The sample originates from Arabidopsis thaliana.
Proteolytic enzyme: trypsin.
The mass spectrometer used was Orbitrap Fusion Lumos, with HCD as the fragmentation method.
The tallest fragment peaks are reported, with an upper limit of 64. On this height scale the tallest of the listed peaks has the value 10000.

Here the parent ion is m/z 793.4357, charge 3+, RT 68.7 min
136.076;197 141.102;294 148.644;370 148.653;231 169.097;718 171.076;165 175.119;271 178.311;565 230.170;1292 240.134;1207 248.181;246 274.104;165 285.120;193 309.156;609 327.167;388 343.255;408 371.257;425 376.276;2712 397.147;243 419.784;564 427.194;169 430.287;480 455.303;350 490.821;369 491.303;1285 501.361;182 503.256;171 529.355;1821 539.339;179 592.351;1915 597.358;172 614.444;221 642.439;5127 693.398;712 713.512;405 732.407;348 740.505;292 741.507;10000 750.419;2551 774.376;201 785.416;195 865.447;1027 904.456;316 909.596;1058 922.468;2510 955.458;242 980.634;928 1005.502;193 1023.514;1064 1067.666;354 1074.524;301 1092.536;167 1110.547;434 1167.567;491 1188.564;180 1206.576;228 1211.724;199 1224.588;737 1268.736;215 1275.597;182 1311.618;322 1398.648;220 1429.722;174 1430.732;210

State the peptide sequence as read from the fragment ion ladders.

Precursor m/z = 793.4357, charge = 3+, neutral mass = 2377.285 Da.

y series (read from the C-terminus; start 19.018, water plus a proton):
y1 376.276: +357.258 = K(+229.16)
y2 491.303: +115.027 = D
y3 592.351: +101.048 = T
y4 693.398: +101.047 = T
y5 750.419: +57.021 = G
y6 865.447: +115.028 = D
y7 922.468: +57.021 = G
y8 1023.514: +101.046 = T
y9 1110.547: +87.033 = S
y10 1167.567: +57.020 = G
y11 1224.588: +57.021 = G
y12 1311.618: +87.030 = S
y13 1398.648: +87.030 = S
From: last y ion; to: whole peptide (MH+); difference: 979.64 = a gap of unknown composition

Here is the b series, read from the N-terminus and starting from a proton (1.007):
b1 343.255: +342.248 = L/I with the terminal +229.16
b2 430.287: +87.032 = S
b3 529.355: +99.068 = V
b4 642.439: +113.084 = L/I
b5 741.507: +99.068 = V
b7 909.596: +168.089 = a gap that could be A + P
b8 980.634: +71.038 = A
b9 1067.666: +87.032 = S
b11 1211.724: +144.058 = a gap that could be G + S
b12 1268.736: +57.012 = G

That gives [+229.1629]-LSVLV<168.089>ASSGGSTGDGTTDK[+229.1629]; these steps do not settle the rest. Each L may be isoleucine.

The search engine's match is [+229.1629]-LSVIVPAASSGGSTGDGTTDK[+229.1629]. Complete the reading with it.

168.089 Da is PA, whose residues add up to 168.090.
The whole peptide comes to 2377.274 Da, against 2377.285 measured.

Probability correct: 99%
Assigned peaks: {"141.102": "internal-PA-CO", "169.097": "internal-PA", "230.170": "intact tag", "240.134": "internal-PAA", "274.104": "internal-TGD", "327.167": "internal-PAAS", "343.255": "b1", "376.276": "y1", "430.287": "b2", "491.303": "y2", "501.361": "a3", "503.256": "y8-H2O²⁺", "529.355": "b3", "592.351": "y3", "614.444": "a4", "642.439": "b4", "693.398": "y4", "713.512": "a5", "732.407": "y5-H2O", "741.507": "b5", "750.419": "y5", "865.447": "y6", "904.456": "y7-H2O", "909.596": "b7", "922.468": "y7", "980.634": "b8", "1005.502": "y8-H2O", "1023.514": "y8", "1067.666": "b9", "1092.536": "y9-H2O", "1110.547": "y9", "1167.567": "y10", "1206.576": "y11-H2O", "1211.724": "b11", "1224.588": "y11", "1268.736": "b12", "1311.618": "y12", "1398.648": "y13"}